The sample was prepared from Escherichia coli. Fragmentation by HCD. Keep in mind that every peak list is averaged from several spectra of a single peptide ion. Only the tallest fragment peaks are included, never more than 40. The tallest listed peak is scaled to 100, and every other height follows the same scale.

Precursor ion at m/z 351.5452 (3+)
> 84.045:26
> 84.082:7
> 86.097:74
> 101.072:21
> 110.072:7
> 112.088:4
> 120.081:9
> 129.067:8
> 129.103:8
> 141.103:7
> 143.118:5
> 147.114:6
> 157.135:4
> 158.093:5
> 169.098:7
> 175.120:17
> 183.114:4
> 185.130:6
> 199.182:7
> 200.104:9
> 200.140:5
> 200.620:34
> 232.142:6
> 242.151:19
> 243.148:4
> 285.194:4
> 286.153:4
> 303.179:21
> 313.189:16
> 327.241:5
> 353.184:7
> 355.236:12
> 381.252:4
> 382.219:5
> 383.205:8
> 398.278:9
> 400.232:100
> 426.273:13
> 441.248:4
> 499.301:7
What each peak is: 175.120: y1 +R, 232.142: y2 +G, 303.179: y3 +A, 400.232: y4 +P, 200.620: y4++, 499.301: y5 +V, 129.067: b2 +AG, 242.151: b3 +I, 355.236: b4 +L, 426.273: b5 +A, 158.093: y1-NH3, 286.153: y3-NH3, 382.219: y4-H2O, 383.205: y4-NH3, 101.072: a2, 327.241: a4, 398.278: a5, 141.103: int(PA-CO), 157.135: int(LA-CO), 169.098: int(PA), 185.130: int(LA), 200.104: int(AQ), 313.189: int(LAQ), 84.045: imm. Q-NH3, 86.097: imm. L/I, 112.088: imm. R-NH3
Sequence: AGILAQVPAGR [0.99]
PTMs: none
Chemical formula: C46H81N15O13
Explained intensity: 84%
Source protein: 3-oxoacyl-[acyl-carrier-protein] reductase FabG (fabG, P0AEK2)
Taxon: Escherichia coli
Order not fixed by the main ion series: A1-G2